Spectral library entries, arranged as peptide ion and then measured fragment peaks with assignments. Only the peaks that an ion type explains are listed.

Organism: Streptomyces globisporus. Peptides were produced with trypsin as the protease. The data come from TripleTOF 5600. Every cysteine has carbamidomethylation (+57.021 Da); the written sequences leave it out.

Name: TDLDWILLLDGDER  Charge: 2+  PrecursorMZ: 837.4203
86.097/100 <L/I immonium>,
159.092/25 <W immonium>,
175.118/32 <y1>,
217.083/36 <b2>,
304.165/38 <y2>,
415.199/12 <internal LDW>,
445.190/21 <b4>,
453.341/11 <internal ILLL>,
476.209/22 <y4>,
591.245/14 <y5>,
603.275/13 <a5>,
631.262/12 <b5>,
704.317/31 <y6>,
817.409/26 <y7>,
857.448/22 <b7>,
930.484/75 <y8>,
1043.569/44 <y9>,
1229.645/18 <y10>,
1344.684/11 <y11>
P(correct): 0.99

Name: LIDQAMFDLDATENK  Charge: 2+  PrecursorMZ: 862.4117
86.098/93 <L/I immonium>,
120.083/20 <F immonium>,
147.114/10 <y1>,
199.183/100 <a2>,
227.174/37 <b2>,
261.154/13 <y2>,
342.202/23 <b3>,
357.175/11 <internal IDQ>,
491.242/10 <y4>,
541.291/10 <b5>,
562.276/13 <y5>,
677.320/10 <y6>,
790.397/10 <y7>,
905.426/9 <y8>,
1052.483/32 <y9>,
1183.533/32 <y10>,
1254.574/16 <y11>,
1497.645/13 <y13>
P(correct): 0.99

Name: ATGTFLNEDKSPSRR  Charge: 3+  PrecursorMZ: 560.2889
120.078/8 <F immonium>,
145.096/33 <a2>,
155.082/7 <b2-H2O>,
173.091/25 <b2>,
175.121/18 <y1>,
212.106/9 <b3-H2O>,
365.723/11 <y6^2>,
498.282/6 <y4-NH3>,
502.922/8 <y13^3>,
536.606/7 <y14^3>,
544.772/15 <y9^2>,
554.281/21 <precursor-H2O^3>,
585.307/6 <y5-NH3>,
601.310/21 <y10^2>,
674.854/37 <y11^2>,
725.375/15 <y12^2>,
730.425/10 <y6>,
744.884/14 <y13-H2O^2>,
753.882/100 <y13^2>,
804.411/11 <y14^2>,
1088.525/11 <y9>,
1431.735/7 <y12-H2O>,
1589.767/8 <y14-H2O>
P(correct): 0.99